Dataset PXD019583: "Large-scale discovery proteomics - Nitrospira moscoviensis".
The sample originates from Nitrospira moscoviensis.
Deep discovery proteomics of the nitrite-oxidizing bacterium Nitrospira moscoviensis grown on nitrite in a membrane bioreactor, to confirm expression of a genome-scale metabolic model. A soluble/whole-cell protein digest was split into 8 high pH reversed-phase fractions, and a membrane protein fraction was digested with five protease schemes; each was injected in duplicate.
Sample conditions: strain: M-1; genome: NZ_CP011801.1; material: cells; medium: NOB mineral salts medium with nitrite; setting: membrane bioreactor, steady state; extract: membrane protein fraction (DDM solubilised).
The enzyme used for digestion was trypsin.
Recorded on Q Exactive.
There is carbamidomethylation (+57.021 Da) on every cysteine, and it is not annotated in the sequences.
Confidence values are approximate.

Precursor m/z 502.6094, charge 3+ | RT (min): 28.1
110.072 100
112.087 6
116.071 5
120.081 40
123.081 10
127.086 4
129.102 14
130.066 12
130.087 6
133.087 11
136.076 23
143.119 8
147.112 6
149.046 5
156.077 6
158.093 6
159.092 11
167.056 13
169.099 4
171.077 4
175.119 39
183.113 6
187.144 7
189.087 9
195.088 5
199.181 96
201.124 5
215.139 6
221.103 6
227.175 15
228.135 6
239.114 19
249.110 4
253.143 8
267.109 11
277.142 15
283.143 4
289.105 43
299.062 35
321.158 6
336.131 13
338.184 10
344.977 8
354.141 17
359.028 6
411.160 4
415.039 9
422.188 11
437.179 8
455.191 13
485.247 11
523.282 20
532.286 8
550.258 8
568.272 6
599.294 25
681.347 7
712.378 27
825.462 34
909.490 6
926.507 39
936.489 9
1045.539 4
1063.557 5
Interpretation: LISEHTLLNFYR [near certain]
Modified residues: none | Chemical formula: C70H108N18O19 | Theoretical neutral mass: 1504.8038 Da | Share of listed intensity explained: 67% | Backbone bonds with an ion: 9 of 11 | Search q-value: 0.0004 | Protein match: TniQ domain-containing protein (NITMOv2_0117, A0A0K2G7H6) | Protein positions: 75-86 | Protein's organism: Nitrospira moscoviensis | Residues the ladder does not order: S3-E4
Fragment assignments: 110.072 -> Imm-H, 199.181 -> a2, 120.081 -> Imm-F, 175.119 -> y1, 926.507 -> y7, 825.462 -> y6, 712.378 -> y5, 599.294 -> y4, 136.076 -> Imm-Y, 523.282 -> y8-H2O²⁺, 239.114 -> int. HT, 354.141 -> int. SEH, 227.175 -> b2, 336.131 -> int. SEH-H2O, 455.191 -> int. SEHT, 485.247 -> y3, 267.109 -> int. EH, 338.184 -> y2, 532.286 -> y8²⁺, 681.347 -> b6, 187.144 -> int. TL-CO, 158.093 -> y1-NH3, 221.103 -> int. HT-H2O, 321.158 -> y2-NH3, 909.490 -> y7-NH3, 112.087 -> Imm-R-NH3, 228.135 -> int. LN, 183.113 -> int. IS-H2O, 215.139 -> int. TL, 1063.557 -> y8, 201.124 -> int. IS, 1045.539 -> y8-H2O